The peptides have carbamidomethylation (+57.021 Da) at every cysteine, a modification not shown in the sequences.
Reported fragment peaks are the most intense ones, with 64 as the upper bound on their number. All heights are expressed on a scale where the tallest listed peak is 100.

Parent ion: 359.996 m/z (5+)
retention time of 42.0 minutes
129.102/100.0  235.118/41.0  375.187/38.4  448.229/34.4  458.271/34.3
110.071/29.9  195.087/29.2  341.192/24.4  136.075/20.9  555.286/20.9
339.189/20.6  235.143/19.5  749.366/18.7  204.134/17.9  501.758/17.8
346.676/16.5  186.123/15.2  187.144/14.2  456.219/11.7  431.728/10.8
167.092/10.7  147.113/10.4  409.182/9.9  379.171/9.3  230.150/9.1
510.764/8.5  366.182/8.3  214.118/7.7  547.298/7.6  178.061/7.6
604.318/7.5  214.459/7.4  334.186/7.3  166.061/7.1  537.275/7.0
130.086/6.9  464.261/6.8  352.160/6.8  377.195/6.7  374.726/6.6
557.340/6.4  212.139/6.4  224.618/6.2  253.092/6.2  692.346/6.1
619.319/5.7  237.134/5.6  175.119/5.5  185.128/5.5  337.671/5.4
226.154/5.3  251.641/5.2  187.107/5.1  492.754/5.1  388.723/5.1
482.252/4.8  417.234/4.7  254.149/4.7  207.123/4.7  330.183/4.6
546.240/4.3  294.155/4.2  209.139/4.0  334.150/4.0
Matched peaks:
| m/z | ion |
|---|---|
| 147.113 | y1 |
| 204.134 | y2 |
| 341.192 | y3 |
| 456.219 | y4 |
| 555.286 | y5 |
| 692.346 | y6 |
| 346.676 | y6^2 |
| 749.366 | y7 |
| 375.187 | y7^2 |
| 431.728 | y8^2 |
| 482.252 | y9^2 |
| 510.764 | y10^2 |
| 230.150 | b2 |
| 464.261 | b4 |
| 339.189 | b6^2 |
| 388.723 | b7^2 |
| 417.234 | b8^2 |
| 129.102 | y1-18 |
| 130.086 | y1-17 |
| 186.123 | y2-18 |
| 187.107 | y2-17 |
| 537.275 | y5-18 |
| 337.671 | y6-18^2 |
| 366.182 | y7-18^2 |
| 501.758 | y10-18^2 |
| 212.139 | b2-18 |
| 330.183 | b6-18^2 |
| 294.155 | int. GHV |
| 334.186 | int. PHV |
| 352.160 | int. HVD |
| 409.182 | int. GHVD |
| 448.229 | int. PHVN |
| 547.298 | int. PHVNV |
| 604.318 | int. PHVNVG |
| 110.071 | imm. H |
Top hit: TKPHVNVGTIGHVDHGK
Confidence in the match: more likely than not, 80%
Competing matches: SK[+14.0157]PHVNVGTIGHVDHGK, less likely, 5%
Different peptides fit this precursor.

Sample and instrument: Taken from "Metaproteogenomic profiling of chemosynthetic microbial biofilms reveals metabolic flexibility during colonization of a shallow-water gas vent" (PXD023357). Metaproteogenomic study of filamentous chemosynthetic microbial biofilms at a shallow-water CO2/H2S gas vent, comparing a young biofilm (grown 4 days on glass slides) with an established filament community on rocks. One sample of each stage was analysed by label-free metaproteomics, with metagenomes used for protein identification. Recorded for this sample: organism: microbial mat metagenome (Epsilon- and Gammaproteobacteria); material: filamentous microbial biofilm; setting: shallow-water marine gas vent, about 3 m depth; extract: total protein, Laemmli buffer and urea, in-gel trypsin digest; method: label-free nanoLC-MS/MS, C18, Q Exactive HF, data-dependent acquisition. Peptides were generated by digestion with trypsin.